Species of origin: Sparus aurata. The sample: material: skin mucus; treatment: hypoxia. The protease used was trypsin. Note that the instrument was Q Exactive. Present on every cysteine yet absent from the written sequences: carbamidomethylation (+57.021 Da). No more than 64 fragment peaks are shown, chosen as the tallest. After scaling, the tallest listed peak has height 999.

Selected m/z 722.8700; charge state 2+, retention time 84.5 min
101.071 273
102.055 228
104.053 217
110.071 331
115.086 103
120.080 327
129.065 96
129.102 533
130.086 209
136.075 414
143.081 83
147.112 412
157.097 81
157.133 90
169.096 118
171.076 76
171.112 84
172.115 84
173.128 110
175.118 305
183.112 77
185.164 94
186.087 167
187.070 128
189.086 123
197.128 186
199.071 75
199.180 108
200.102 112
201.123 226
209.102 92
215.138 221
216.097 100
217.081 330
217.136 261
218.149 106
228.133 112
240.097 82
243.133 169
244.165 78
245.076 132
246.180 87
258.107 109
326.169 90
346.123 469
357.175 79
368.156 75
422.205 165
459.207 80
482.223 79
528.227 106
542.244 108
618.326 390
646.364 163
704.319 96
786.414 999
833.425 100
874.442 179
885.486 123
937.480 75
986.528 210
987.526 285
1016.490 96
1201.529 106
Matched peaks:
ion	m/z
Imm-E	102.055
Imm-M	104.053
y1-H2O	129.102
y1-NH3	130.086
y1	147.112
a2	189.086
b2-H2O	199.071
b2	217.081
b3	346.123
y4	422.205
b4	459.207
b5-H2O	542.244
y6	618.326
y8	786.414
y9	885.486
y10	986.528
Match: TDEITVPAPVSMGK, 99%
Modifications: none
Molecular formula: C62H105N15O22S
Theoretical neutral mass: 1443.7279 Da
Mass error: -1.7 ppm
Intensity explained: 41%
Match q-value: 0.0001
Neutral mass: 1443.725 Da